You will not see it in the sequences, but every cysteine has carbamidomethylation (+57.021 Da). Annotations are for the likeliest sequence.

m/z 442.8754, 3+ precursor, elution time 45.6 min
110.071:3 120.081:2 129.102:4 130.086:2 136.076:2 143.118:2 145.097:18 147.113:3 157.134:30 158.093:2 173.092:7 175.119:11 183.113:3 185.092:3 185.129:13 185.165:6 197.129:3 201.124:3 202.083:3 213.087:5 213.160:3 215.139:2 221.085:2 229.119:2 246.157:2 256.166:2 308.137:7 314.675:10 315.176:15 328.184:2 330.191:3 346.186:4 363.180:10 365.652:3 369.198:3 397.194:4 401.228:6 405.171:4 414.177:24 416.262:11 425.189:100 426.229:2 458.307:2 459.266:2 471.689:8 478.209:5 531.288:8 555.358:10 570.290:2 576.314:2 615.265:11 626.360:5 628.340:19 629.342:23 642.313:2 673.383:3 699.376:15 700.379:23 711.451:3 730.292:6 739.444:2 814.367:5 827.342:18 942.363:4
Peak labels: 175.119 = y1 | 363.180 = y3 | 478.209 = y4 | 615.265 = y5 | 308.137 = y5 2+ | 730.292 = y6 | 365.652 = y6 2+ | 827.342 = y7 | 414.177 = y7 2+ | 942.363 = y8 | 471.689 = y8 2+ | 173.092 = b2 | 158.093 = y1-NH3 | 405.171 = y7-H2O 2+ | 145.097 = a2 | 328.184 = int VLD | 110.071 = immonium H
Suggested sequence: TAVLDPDHDGMR
Est. probability: 99%
Alternatives: none
Elemental formula: C54H87N17O20S
Error: +0.7 ppm
Share of listed intensity explained: 27%
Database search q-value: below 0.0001
Source protein: Probable multifunctional mycocerosic acid synthase membrane-associated Mas (mas, I6Y231)
Position in protein: 1411-1422
Taxon: Mycobacterium tuberculosis
Probably mixed in: AIAPDLQR, 2+, precursor 442.25. Ions: 185.129 = b2 | 256.166 = b3 | 416.262 = y3 | 531.288 = y4 | 628.340 = y5 | 699.376 = y6

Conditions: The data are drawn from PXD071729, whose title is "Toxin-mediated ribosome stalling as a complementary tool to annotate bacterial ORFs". The sample was taken from Mycobacterium tuberculosis H37Rv. The proteins had been digested by trypsin. Mass spectrometer: Orbitrap Eclipse.